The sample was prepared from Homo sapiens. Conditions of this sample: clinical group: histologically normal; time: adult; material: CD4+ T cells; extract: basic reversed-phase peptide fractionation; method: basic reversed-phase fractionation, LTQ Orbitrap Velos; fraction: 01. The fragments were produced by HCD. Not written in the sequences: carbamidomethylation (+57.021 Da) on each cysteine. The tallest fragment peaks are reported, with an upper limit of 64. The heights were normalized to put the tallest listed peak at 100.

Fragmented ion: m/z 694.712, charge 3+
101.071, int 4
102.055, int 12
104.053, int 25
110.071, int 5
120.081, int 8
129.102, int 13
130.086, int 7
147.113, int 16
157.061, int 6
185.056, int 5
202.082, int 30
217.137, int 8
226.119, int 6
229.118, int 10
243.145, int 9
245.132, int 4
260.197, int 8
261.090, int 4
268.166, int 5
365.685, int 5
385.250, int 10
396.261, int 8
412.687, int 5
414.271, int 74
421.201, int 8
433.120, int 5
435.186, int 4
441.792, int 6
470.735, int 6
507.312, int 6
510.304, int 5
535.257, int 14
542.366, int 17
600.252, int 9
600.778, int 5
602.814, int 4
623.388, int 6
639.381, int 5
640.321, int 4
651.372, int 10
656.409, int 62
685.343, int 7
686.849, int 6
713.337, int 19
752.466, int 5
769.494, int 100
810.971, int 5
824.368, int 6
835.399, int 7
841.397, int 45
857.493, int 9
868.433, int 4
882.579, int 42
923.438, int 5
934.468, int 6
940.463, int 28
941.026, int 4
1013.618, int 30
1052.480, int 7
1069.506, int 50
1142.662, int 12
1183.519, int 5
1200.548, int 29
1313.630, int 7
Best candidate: SNFNHLQVEMILNKPGLK
Reliability: secure, 99%
Calculated mass: 2081.1092 Da
Share of listed intensity explained: 90%
Backbone bonds with an ion: 13 of 17
From protein: Aldo-keto reductase family 1 member B1 (AKR1B1, P15121)
Protein's organism: Homo sapiens
Neutral mass: 2081.114 Da
Peak assignments:
147.113,y(1)
260.197,y(2)
414.271,y(4)
542.366,y(5)
656.409,y(6)
769.494,y(7)
385.250,y(7)^2+
882.579,y(8)
441.792,y(8)^2+
1013.618,y(9)
507.312,y(9)^2+
1142.662,y(10)
941.026,y(16)^2+
202.082,b(2)
600.252,b(5)
713.337,b(6)
841.397,b(7)
421.201,b(7)^2+
940.463,b(8)
470.735,b(8)^2+
1069.506,b(9)
535.257,b(9)^2+
1200.548,b(10)
600.778,b(10)^2+
1313.630,b(11)
129.102,y(1)-18
130.086,y(1)-17
396.261,y(4)-18
639.381,y(6)-17
752.466,y(7)-17
185.056,b(2)-17
824.368,b(7)-17
412.687,b(7)-17^2+
923.438,b(8)-17
1052.480,b(9)-17
1183.519,b(10)-17
685.343,a(6)
217.137,int. MI-28
229.118,int. VE
243.145,int. NK
245.132,int. MI
261.090,int. EM
268.166,int. PGL
101.071,imm. Q
102.055,imm. E
104.053,imm. M
110.071,imm. H
120.081,imm. F